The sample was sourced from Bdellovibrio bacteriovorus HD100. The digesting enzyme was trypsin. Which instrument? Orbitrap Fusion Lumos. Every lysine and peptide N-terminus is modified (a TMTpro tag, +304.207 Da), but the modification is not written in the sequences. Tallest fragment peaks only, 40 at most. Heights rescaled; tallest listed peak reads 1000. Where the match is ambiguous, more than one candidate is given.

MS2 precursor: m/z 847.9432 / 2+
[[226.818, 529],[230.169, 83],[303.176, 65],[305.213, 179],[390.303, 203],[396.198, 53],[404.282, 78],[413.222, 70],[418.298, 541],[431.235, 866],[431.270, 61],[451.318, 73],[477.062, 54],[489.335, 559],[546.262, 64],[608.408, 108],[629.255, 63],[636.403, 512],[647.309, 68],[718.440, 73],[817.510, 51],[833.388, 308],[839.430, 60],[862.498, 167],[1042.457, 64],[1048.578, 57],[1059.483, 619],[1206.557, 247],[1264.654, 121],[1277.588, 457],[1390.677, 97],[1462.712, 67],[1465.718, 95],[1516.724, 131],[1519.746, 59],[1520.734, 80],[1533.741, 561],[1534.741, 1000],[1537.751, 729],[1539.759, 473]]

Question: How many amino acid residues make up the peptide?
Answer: It contains 11 residues.

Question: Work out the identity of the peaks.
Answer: 303.176 y2+; 305.213 intact tag; 390.303 a1+; 413.222 y3-H2O+; 418.298 b1+; 431.235 y3+; 489.335 b2+; 546.262 y4+; 608.408 a3+; 629.255 internal-PEWTD; 636.403 b3+; 647.309 y5+; 833.388 y6+; 839.430 p-NH3++; 862.498 b5+; 1042.457 y8-NH3+; 1048.578 b6+; 1059.483 y8+; 1206.557 y9+; 1264.654 b8+; 1277.588 y10+

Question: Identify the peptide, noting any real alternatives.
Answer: LAFPEWTDQQR
How sure: high
Alternatives: nothing close